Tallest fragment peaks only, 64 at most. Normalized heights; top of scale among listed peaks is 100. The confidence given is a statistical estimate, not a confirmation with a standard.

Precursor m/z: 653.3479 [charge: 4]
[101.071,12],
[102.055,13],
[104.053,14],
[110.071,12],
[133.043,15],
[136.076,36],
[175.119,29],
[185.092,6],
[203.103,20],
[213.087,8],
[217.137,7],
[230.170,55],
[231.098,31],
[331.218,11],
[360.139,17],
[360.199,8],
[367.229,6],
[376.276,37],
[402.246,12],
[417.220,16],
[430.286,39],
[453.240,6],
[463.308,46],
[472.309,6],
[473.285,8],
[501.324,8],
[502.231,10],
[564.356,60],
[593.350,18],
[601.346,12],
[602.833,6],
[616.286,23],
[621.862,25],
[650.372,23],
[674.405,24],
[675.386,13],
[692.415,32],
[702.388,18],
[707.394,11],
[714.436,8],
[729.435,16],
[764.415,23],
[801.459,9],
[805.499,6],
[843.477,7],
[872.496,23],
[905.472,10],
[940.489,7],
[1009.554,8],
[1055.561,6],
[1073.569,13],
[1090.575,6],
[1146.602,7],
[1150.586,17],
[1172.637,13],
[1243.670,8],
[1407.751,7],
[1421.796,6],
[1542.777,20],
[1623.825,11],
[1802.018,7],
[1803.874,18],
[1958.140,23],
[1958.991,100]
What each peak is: 564.356 [y3+]; 230.170 [whole tag]; 463.308 [y2+]; 376.276 [y1+]; 692.415 [y4+]; 231.098 [b2+]; 674.405 [y4-H2O+]; 203.103 [a2+]; 360.139 [b3+]; 104.053 [Imm-M]; 1172.637 [b8+]; 102.055 [Imm-E]; 1073.569 [b7+]; 101.071 [Imm-Q]; 502.231 [internal EMIQ]; 213.087 [b2-H2O+]; 1243.670 [b9+]; 714.436 [internal ELNK[TMT6plex]]; 805.499 [y5+]; 1055.561 [b7-H2O+]
Proposed peptides:
#1 TEELNK[TMT6plex]EVASNTEMIQTSK[TMT6plex] (confidence 0.99)
PTMs: a TMT 6/10/11-plex tag on K6 and a TMT 6/10/11-plex tag on K19; Calculated mass: 2609.3624 Da; Explained intensity: 38%; Cleavages seen: 10 of 18; Taxon: Homo sapiens; Precursor neutral mass: 2609.362 Da; Residues the ladder does not order: T1-E2, L4-E7, S10-M14

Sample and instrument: The sample analysed here came from Homo sapiens. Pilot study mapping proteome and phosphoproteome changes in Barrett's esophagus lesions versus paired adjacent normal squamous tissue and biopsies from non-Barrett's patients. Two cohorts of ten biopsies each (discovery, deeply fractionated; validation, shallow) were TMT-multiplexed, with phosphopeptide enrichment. The sample: material: esophageal biopsy; multiplexed: Barrett's esophagus, paired adjacent normal and non-Barrett's control biopsies. Digestion protease: trypsin. Instrument = Q Exactive HF-X. Note that fragments of known charge are reported as if singly charged.